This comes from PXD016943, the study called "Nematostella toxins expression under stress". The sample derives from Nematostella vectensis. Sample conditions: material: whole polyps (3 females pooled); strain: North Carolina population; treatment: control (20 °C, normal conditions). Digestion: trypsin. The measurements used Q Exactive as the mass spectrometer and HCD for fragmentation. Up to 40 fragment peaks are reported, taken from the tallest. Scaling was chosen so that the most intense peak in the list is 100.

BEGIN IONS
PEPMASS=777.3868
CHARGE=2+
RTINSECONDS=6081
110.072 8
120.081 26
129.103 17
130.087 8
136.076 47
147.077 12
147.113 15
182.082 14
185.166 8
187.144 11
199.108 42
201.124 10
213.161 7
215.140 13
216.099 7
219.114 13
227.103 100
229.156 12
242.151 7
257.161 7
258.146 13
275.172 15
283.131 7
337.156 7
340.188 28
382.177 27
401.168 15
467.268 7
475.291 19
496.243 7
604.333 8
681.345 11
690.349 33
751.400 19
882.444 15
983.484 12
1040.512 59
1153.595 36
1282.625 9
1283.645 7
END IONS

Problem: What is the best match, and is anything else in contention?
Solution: SSPELGTMFESIQK (confidence 99%)

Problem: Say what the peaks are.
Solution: int(PE) = 227.103, y9 = 1040.512, int(PE-CO) = 199.108, y10 = 1153.595, y12++ = 690.349, int(PEL) = 340.188, Imm-F = 120.081, y4 = 475.291, y6 = 751.400, y1-H2O = 129.103, b4 = 401.168, y7 = 882.444, y2 = 275.172, y1 = 147.113, y2-NH3 = 258.146, y8 = 983.484, a2 = 147.077, y12-H2O++ = 681.345, int(SI) = 201.124, y1-NH3 = 130.087, y5 = 604.333, y2-H2O = 257.161, b5-H2O = 496.243, int(IQ) = 242.151

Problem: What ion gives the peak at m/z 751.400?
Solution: The signal at m/z 751.400 is annotated y6: the last 6 residues (FESIQK), charge 1+.

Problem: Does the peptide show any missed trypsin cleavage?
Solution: Zero missed sites.